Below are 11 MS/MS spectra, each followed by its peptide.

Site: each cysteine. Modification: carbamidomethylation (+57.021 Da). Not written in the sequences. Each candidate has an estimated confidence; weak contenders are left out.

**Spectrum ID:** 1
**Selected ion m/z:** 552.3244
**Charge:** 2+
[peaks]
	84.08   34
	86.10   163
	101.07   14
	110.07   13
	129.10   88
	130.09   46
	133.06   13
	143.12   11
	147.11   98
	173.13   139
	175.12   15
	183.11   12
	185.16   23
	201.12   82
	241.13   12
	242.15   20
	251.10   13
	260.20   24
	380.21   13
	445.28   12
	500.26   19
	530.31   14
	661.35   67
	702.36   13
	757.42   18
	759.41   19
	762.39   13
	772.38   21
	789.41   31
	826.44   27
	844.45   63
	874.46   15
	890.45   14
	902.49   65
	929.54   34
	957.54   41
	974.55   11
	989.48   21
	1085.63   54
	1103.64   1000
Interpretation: TRLEGLSSIK
Probability correct: 0.90
Alternative assignments: -
Formula: C47H86N14O16
Precursor error: -0.3 ppm
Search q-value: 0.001
Identified fragments:
84.08 → imm K-NH3
86.10 → imm L/I
129.10 → y1-H2O
130.09 → y1-NH3
147.11 → y1
241.13 → b2-NH3
260.20 → y2
757.42 → b7
826.44 → b8-H2O
844.45 → b8
929.54 → a9
957.54 → b9
1103.64 → precursor

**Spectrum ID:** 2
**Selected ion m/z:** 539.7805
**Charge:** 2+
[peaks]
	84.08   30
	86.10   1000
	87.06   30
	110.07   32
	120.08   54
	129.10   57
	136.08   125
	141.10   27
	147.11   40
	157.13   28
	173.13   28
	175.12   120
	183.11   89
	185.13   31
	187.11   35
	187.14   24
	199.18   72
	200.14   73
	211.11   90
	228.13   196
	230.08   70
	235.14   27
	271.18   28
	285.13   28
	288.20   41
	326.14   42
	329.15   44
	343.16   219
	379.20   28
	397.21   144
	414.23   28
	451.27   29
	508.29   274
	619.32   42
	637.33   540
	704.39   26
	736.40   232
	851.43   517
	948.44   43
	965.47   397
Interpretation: INDVEGYLR
Probability correct: 0.99
Alternative assignments: -
Formula: C47H75N13O16
Precursor error: +0.9 ppm
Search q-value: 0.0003
Identified fragments:
86.10 → imm L/I
87.06 → imm N
136.08 → imm Y
175.12 → y1
200.14 → a2
211.11 → b2-NH3
228.13 → b2
230.08 → internal ND
271.18 → y2-NH3
288.20 → y2
326.14 → b3-NH3
329.15 → internal NDV
343.16 → b3
451.27 → y3
508.29 → y4
619.32 → y5-H2O
637.33 → y5
736.40 → y6
851.43 → y7
948.44 → y8-NH3
965.47 → y8

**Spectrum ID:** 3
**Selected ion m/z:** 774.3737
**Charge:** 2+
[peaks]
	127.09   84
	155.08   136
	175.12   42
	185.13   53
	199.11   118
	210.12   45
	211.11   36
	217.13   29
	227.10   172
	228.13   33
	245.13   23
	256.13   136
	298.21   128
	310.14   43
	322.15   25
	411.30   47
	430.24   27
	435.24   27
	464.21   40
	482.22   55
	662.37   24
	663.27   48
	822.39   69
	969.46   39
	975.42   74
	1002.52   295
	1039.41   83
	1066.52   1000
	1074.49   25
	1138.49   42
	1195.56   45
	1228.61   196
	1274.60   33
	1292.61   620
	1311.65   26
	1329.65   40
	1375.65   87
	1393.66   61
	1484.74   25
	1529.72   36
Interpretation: GPTPEPFCQVM(ox)LR
Probability correct: 0.99
Alternative assignments: -
Formula: C67H106N18O20S2
Precursor error: +3.6 ppm
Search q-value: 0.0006
Identified fragments:
127.09 → a2
155.08 → b2
175.12 → y1
199.11 → internal PT
217.13 → internal PF-CO
227.10 → internal PE
228.13 → a3
245.13 → internal PF
256.13 → b3
435.24 → y3
464.21 → b5-H2O
482.22 → b5
662.37 → y5
822.39 → y6
969.46 → y7
1002.52 → y8-CH4SO
1066.52 → y8
1195.56 → y9
1228.61 → y10-CH4SO
1274.60 → y10-H2O
1292.61 → y10
1329.65 → y11-CH4SO
1375.65 → y11-H2O
1393.66 → y11

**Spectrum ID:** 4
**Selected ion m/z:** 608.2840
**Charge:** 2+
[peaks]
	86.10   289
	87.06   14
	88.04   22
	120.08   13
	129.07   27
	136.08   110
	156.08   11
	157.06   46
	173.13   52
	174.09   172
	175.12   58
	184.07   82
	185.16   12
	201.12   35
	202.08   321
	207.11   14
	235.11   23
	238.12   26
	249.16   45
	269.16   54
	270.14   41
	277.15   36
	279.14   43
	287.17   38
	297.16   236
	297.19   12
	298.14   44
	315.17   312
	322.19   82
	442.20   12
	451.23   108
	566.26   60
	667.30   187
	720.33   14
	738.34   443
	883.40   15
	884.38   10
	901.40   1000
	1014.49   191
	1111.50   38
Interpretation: NSIYATDEFR
Probability correct: 0.99
Alternative assignments: -
Formula: C53H78N14O19
Precursor error: -2.7 ppm
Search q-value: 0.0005
Identified fragments:
86.10 → imm L/I
87.06 → a1
88.04 → imm D
120.08 → imm F
136.08 → imm Y
173.13 → internal SI-CO
174.09 → a2
175.12 → y1
184.07 → b2-H2O
201.12 → internal SI
202.08 → b2
207.11 → internal YA-CO
235.11 → internal YA
249.16 → internal IY-CO
277.15 → internal IY
287.17 → a3
297.16 → b3-H2O
298.14 → b3-NH3
315.17 → b3
322.19 → y2
442.20 → y7-H2O++
451.23 → y3
566.26 → y4
667.30 → y5
720.33 → y6-H2O
738.34 → y6
883.40 → y7-H2O
884.38 → y7-NH3
901.40 → y7
1014.49 → y8

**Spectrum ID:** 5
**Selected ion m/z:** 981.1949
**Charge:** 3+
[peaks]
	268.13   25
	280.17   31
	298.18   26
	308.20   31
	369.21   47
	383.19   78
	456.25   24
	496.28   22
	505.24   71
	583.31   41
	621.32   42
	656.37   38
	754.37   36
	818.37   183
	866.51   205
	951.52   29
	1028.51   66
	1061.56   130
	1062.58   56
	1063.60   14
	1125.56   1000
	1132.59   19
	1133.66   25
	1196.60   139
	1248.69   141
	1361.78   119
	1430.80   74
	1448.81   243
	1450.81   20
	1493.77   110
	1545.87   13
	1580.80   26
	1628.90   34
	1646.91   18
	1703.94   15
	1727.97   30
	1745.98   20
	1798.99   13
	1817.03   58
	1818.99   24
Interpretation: KIGAATNPIPVADISPTVAPPIPSEPM(ox)NK
Probability correct: 0.90
Alternative assignments: -
Formula: C131H217N33O41S
Precursor error: -0.1 ppm
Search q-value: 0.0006
Identified fragments:
280.17 → internal ISP-H2O
298.18 → internal ISP
308.20 → internal PIP
369.21 → internal PTVA
383.19 → internal PVAD
496.28 → internal PVADI
505.24 → y4
583.31 → internal PVADIS
621.32 → internal PPIPSE
656.37 → b7
754.37 → y7-CH4SO
818.37 → y7
866.51 → b9
1028.51 → y9
1061.56 → y10-CH4SO
1125.56 → y10
1132.59 → y11-CH4SO
1133.66 → b12
1196.60 → y11
1248.69 → b13
1361.78 → b14
1430.80 → b15-H2O
1448.81 → b15
1493.77 → y14
1545.87 → b16
1580.80 → y15
1628.90 → b17-H2O
1646.91 → b17
1727.97 → b18-H2O
1745.98 → b18
1798.99 → b19-H2O
1817.03 → b19

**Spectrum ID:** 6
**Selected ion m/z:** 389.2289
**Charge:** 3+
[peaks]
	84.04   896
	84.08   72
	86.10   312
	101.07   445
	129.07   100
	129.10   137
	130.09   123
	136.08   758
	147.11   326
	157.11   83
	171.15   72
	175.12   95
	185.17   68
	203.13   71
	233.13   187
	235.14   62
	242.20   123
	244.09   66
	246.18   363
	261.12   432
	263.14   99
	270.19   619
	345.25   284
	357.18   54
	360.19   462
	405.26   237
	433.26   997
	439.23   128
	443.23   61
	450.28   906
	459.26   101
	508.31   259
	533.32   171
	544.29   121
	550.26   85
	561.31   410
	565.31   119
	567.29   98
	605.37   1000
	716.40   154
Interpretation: RLYQPYVVK
Probability correct: 0.99
Alternative assignments: -
Formula: C56H88N14O13
Precursor error: -0.6 ppm
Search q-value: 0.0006
Identified fragments:
84.04 → imm Q-NH3
84.08 → imm K-NH3
86.10 → imm L/I
101.07 → imm Q
129.10 → y1-H2O
130.09 → y1-NH3
136.08 → imm Y
147.11 → y1
233.13 → internal PY-CO
235.14 → internal YV-CO
242.20 → a2
246.18 → y2
261.12 → internal PY
263.14 → internal YV
270.19 → b2
345.25 → y3
360.19 → internal PYV
405.26 → a3
433.26 → b3
459.26 → internal PYVV
508.31 → y4
533.32 → a4
544.29 → b4-NH3
561.31 → b4
605.37 → y5
716.40 → y6-NH3

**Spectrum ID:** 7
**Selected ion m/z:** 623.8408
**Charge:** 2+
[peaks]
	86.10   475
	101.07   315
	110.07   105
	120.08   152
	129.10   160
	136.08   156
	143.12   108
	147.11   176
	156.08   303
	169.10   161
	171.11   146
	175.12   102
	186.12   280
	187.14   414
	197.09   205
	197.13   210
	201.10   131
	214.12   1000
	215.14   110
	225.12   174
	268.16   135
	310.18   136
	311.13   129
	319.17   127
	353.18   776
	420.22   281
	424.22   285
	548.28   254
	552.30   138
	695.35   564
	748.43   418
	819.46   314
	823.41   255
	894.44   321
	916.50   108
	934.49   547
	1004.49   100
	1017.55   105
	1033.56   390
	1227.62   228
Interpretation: VNVDAPVLEYK
Probability correct: 0.99
Alternative assignments: -
Formula: C57H91N13O18
Precursor error: +5.2 ppm
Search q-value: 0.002
Identified fragments:
86.10 → imm L/I
129.10 → y1-H2O
136.08 → imm Y
147.11 → y1
169.10 → internal AP
186.12 → a2
197.09 → b2-NH3
197.13 → internal PV
214.12 → b2
268.16 → internal APV
310.18 → y2
552.30 → y4
819.46 → y7
934.49 → y8
1033.56 → y9

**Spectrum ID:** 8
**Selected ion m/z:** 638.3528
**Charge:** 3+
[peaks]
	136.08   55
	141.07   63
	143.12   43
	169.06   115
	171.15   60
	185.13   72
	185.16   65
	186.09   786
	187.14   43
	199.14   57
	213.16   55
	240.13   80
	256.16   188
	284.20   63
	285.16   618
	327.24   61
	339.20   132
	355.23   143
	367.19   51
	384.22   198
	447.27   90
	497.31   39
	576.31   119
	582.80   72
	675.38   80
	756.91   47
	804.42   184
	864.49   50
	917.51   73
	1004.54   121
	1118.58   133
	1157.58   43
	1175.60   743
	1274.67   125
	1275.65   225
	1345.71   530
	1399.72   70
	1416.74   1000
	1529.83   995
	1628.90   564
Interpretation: ANVVIAAVGNSLEVEGSRK
Probability correct: 0.99
Alternative assignments: -
Formula: C81H141N25O28
Precursor error: -0.6 ppm
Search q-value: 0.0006
Identified fragments:
169.06 → b2-NH3
171.15 → internal VV-CO
185.13 → internal IA
185.16 → internal VI-CO
186.09 → b2
199.14 → internal VV
213.16 → internal VI
284.20 → internal VIA
285.16 → b3
355.23 → internal VIAA
367.19 → b4-NH3
384.22 → b4
447.27 → y4
497.31 → b5
576.31 → y5
675.38 → y6
756.91 → y15-NH3++
804.42 → y7
864.49 → y17++
917.51 → y8
1004.54 → y9
1118.58 → y10
1157.58 → y11-H2O
1175.60 → y11
1274.67 → y12
1345.71 → y13
1399.72 → y14-NH3
1416.74 → y14
1529.83 → y15
1628.90 → y16

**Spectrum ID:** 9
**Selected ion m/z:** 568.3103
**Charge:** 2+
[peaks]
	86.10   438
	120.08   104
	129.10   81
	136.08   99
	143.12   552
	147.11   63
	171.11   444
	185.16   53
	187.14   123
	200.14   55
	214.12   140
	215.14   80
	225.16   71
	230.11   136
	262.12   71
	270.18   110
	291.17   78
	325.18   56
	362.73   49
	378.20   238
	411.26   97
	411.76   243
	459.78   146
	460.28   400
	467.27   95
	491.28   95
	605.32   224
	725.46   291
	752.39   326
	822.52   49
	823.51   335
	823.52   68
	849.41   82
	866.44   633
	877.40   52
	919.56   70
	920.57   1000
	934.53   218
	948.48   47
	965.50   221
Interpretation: GLVNFNISGSK
Probability correct: 0.99
Alternative assignments: -
Formula: C50H82N14O16
Precursor error: +2.4 ppm
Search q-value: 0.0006
Identified fragments:
86.10 → imm L/I
120.08 → imm F
129.10 → y1-H2O
143.12 → a2
147.11 → y1
171.11 → b2
214.12 → internal VN
262.12 → internal NF
270.18 → b3
291.17 → y3
378.20 → y4
491.28 → y5
605.32 → y6
752.39 → y7
849.41 → y8-NH3
866.44 → y8
948.48 → y9-NH3
965.50 → y9

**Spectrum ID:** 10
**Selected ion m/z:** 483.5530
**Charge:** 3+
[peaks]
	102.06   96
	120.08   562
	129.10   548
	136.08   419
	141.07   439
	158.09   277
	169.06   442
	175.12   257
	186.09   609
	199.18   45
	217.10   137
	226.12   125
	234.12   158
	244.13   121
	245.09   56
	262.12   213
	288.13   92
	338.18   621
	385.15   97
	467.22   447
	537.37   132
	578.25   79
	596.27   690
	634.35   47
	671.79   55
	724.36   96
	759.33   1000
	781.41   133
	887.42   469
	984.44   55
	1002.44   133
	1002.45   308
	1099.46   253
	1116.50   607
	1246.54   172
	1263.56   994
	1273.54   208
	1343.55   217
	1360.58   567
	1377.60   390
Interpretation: ANFNDKYEEYR
Probability correct: 0.99
Alternative assignments: -
Formula: C64H89N17O22
Precursor error: +0.3 ppm
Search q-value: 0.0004
Identified fragments:
102.06 → imm E
120.08 → imm F
136.08 → imm Y
158.09 → a2
169.06 → b2-NH3
175.12 → y1
186.09 → b2
234.12 → internal NF-CO
244.13 → internal DK
262.12 → internal NF
338.18 → y2
467.22 → y3
578.25 → y4-H2O
596.27 → y4
759.33 → y5
887.42 → y6
984.44 → y7-H2O
1002.45 → y7
1099.46 → y8-NH3
1116.50 → y8
1246.54 → y9-NH3
1263.56 → y9
1360.58 → y10-NH3
1377.60 → y10

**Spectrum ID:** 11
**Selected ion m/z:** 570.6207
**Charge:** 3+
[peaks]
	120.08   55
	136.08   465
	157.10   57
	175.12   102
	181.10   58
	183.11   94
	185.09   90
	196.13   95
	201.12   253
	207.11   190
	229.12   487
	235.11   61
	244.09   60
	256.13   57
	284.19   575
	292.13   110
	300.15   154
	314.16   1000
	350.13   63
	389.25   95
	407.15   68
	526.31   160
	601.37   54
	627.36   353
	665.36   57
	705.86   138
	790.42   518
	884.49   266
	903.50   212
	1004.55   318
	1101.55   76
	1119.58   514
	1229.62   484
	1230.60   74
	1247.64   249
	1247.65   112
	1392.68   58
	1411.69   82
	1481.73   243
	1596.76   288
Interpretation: IDAYQDTLYTHTLR
Probability correct: 0.99
Alternative assignments: -
Formula: C76H116N20O25
Precursor error: -1.0 ppm
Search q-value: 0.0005
Identified fragments:
136.08 → imm Y
175.12 → y1
201.12 → a2
207.11 → internal AY-CO
229.12 → b2
235.11 → internal AY
244.09 → internal QD
292.13 → internal YQ
300.15 → b3
350.13 → internal DAY
389.25 → y3
407.15 → internal YQD
526.31 → y4
627.36 → y5
705.86 → y11++
790.42 → y6
903.50 → y7
1004.55 → y8
1119.58 → y9
1229.62 → y10-H2O
1230.60 → y10-NH3
1247.64 → y10
1392.68 → y11-H2O
1481.73 → y12
1596.76 → y13

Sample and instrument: Taxonomy: Arabidopsis thaliana. Protease used: trypsin. Instrument = Q Exactive HF. Processing: isotope clusters collapsed and converted to charge 1; other peaks left as measured.